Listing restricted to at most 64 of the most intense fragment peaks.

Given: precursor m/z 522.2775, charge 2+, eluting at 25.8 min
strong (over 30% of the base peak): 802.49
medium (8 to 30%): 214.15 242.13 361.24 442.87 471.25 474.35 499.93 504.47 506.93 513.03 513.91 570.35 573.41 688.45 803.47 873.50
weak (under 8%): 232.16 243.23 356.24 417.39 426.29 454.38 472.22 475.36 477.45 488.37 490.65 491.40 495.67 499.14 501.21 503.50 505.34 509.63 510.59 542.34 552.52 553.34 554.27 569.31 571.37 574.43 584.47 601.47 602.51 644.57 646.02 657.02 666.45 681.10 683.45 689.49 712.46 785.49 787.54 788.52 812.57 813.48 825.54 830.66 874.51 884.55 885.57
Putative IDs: {"(cam)-LANDVLEGR": 0.80}
Fragment matches: 214.15 y2-H2O or a2, 232.16 y2, 242.13 b2, 356.24 b3, 361.24 y3, 471.25 b4, 472.22 b4 isotope, 474.35 y4, 475.36 y4 isotope, 542.34 a5, 553.34 b5-NH3, 554.27 b5-NH3 isotope, 570.35 b5, 571.37 b5 isotope, 573.41 y5, 574.43 y5 isotope, 666.45 b6-NH3, 683.45 b6, 688.45 y6, 689.49 y6 isotope, 785.49 y7-NH3, 802.49 y7, 803.47 y7 isotope, 812.57 b7, 813.48 b7 isotope, 873.50 y8, 874.51 y8 isotope

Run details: The sample was obtained from Mycobacterium tuberculosis variant bovis BCG. Experimental condition: strain: BCG; material: membrane vesicles; extract: SDS-PAGE in-gel tryptic digest. Protease used: trypsin. The instrument in this experiment was LTQ Orbitrap Velos Pro. Fragments were measured at unit resolution, so match them within 0.5 m/z.